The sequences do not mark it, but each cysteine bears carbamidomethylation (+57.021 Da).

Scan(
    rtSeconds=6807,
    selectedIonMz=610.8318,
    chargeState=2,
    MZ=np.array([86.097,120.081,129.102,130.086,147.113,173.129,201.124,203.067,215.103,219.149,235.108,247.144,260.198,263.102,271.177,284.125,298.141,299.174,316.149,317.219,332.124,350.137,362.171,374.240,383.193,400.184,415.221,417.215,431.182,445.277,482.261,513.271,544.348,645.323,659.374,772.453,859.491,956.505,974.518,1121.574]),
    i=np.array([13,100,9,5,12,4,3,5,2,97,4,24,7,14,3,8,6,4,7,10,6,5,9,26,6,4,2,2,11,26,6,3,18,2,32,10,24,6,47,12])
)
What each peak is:
86.097 imm L/I
120.081 imm F
129.102 y1-H2O
130.086 y1-NH3
147.113 y1
173.129 internal SI-CO
201.124 internal SI
203.067 internal DS
215.103 internal DV
219.149 a2
235.108 internal FD-CO
247.144 b2
260.198 y2
263.102 internal FD
298.141 internal DSI-H2O
299.174 internal AGGL
316.149 internal DSI
317.219 y3
332.124 internal FDS-H2O
350.137 internal FDS
362.171 b3
374.240 y4
415.221 internal SIDV
445.277 y5
544.348 y6
659.374 y7
772.453 y8
859.491 y9
956.505 y10-H2O
974.518 y10
1121.574 y11
Best candidate: VFDSIDVAGGLK (prob. 99%)
PTMs: none; Molecular formula: C55H89N13O18; Monoisotopic mass: 1219.6449 Da; Precursor mass error: +3.4 ppm; Explained intensity: 92%; Bonds covered: 11 of 11; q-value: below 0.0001; From protein: Ribonuclease T2 protein rnst-2 (rnst-2, O61887); Residues: 141-152; Taxon: Caenorhabditis elegans; Order not shown by the fragments: none

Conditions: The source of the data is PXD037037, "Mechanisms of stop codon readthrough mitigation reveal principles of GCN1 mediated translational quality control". Species listed for the study: Caenorhabditis elegans and Homo sapiens. The protein sample was treated with trypsin for digestion. Acquired on Q Exactive HF with HCD.